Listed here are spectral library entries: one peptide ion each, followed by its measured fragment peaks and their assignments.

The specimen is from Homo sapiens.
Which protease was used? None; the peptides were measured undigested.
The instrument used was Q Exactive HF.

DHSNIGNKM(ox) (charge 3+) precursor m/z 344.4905
72.081[48]|74.097[55]|83.664[93]|86.097[1000] imm L/I|87.045[23]
88.076[60]|97.065[26]|100.113[95]|116.071[29]|118.123[40]
129.102[349]|130.086[23]|130.708[24]|130.721[101]|142.087[27]
154.086[21]|166.054[31] y1|166.086[24]|167.082[31]|167.155[159]
173.039[42]|173.104[29]|175.072[29]|177.034[166]|191.049[81]
195.045[112]|199.055[28]|203.092[28]|209.092[24]|215.050[32]
217.065[75]|217.102[44]|219.136[46]|221.060[24]|225.098[41] a2
226.118[69]|231.054[25]|235.075[30]|247.076[64]|253.093[267] b2
255.011[96]|265.129[26]|268.997[61]|270.091[26]|271.075[41]
271.113[26]|272.973[14]|273.021[75]|273.054[24]|273.092[19]
282.093[16]|282.156[43]|283.076[20]|283.111[18]|283.140[39]
287.070[28]|294.148[107] y2|299.107[31]|300.167[50] int GNK|309.092[32]
317.079[62]|322.114[54] b3-H2O|326.123[67]|326.196[44]|326.965[16]
327.065[30]|327.120[18]|327.138[20]|339.141[19] int HSN|340.125[57] b3
349.125[23]|384.185[28]|390.190[59] y7^2|391.166[20] y3-NH3|401.214[51] y4-CH4SO
408.162[25]|408.191[56] y3|418.148[21]|426.173[33] a4|427.124[35]
436.158[204] b4-H2O|448.185[48] y4-NH3|454.168[312] b4|465.212[242] y4|467.206[15]
522.900[30]|760.542[20]|947.733[21]|1066.206[25]
Confidence: very high

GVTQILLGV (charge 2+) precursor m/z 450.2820
72.082[620] imm V|74.097[117]|83.693[107]|83.699[84]|84.081[133]
86.097[805] imm L/I|88.076[297]|89.060[113]|97.065[79]|100.113[177]
105.034[89]|111.044[81]|113.060[89]|118.087[460] y1|123.081[153]
129.103[1000] a2|130.771[152]|139.076[68]|151.076[64]|157.097[175] b2
163.075[92]|169.086[55]|171.113[90]|175.108[678] y2|181.086[50]
193.086[52]|195.102[42]|199.181[165]|212.103[54]|227.176[223]
230.114[277]|239.155[350]|240.134[63] b3-H2O|242.150[42]|257.071[271]
258.145[43] b3|260.089[39]|261.065[31]|263.092[28]|263.128[32]
269.071[75]|270.182[33] y3-H2O|271.134[24]|273.149[27]|279.122[26]
284.058[52]|285.066[26]|287.127[32]|288.192[100] y3|293.137[35]
293.211[151]|298.177[29]|305.137[34]|311.058[33]|314.069[139]
320.034[34]|325.186[43] int TQI-H2O|327.159[40]|327.196[73]|343.198[177] int TQI
355.234[48] int QIL|368.195[80] b4-H2O|369.203[32]|373.130[35]|373.165[47]
375.181[55]|383.267[42] y4-H2O|386.205[54] b4|387.181[78]|391.175[38]
396.231[38]|397.165[55]|397.199[53]|414.199[34]|415.065[312]
415.142[47]|415.174[163]|432.172[65]|432.204[62]|433.185[104]
433.221[50]|447.345[47]|456.282[75] int TQIL|467.839[89]|469.313[50]
481.277[50] b5-H2O|499.288[80] b5|523.062[43]|523.100[57]|549.338[35]
594.360[46] b6-H2O|612.371[50] b6|829.408[74]
Confidence: very high